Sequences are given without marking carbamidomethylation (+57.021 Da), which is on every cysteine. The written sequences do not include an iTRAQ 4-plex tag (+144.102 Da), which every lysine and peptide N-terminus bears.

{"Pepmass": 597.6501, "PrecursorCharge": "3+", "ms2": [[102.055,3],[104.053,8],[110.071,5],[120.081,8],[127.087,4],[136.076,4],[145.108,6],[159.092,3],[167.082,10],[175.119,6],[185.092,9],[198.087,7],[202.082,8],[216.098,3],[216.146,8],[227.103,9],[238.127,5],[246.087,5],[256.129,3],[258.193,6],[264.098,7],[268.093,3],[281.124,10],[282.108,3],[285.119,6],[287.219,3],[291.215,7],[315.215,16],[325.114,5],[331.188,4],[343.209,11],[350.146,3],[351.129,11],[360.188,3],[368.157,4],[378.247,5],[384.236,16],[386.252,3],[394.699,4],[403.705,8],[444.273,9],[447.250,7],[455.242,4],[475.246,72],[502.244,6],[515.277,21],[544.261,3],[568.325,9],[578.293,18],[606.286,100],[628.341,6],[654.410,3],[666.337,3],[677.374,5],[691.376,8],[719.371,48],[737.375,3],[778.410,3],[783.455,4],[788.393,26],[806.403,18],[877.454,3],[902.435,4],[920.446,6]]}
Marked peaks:
- Imm-E, 102.055
- Imm-F, 120.081
- Imm-Y, 136.076
- whole tag, 145.108
- y1, 291.215
- y5-H2O++, 360.188
- y2, 378.247
- b2, 455.242
- b3, 568.325
- y4, 666.337
- y5, 737.375
Sequence: YFLPFELACQSK (confidence 90%)
Chemical formula: C79[13C]6H127N17[15N]2O21S
Theoretical neutral mass: 1789.9317 Da
Precursor error: -1.8 ppm
Explained intensity: 9%
Cleavages seen: 6 of 11
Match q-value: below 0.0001
Measured neutral mass: 1789.928 Da
Order not shown by the fragments: Y1-F2, P4-L7, C9-Q10

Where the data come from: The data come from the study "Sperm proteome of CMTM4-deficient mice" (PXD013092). Biological source: Mus musculus. The sample: material: sperm; itraq mix: Cmtm4 knockout and wild type. Proteins were subjected to digestion with trypsin. Acquisition instrument: Q Exactive.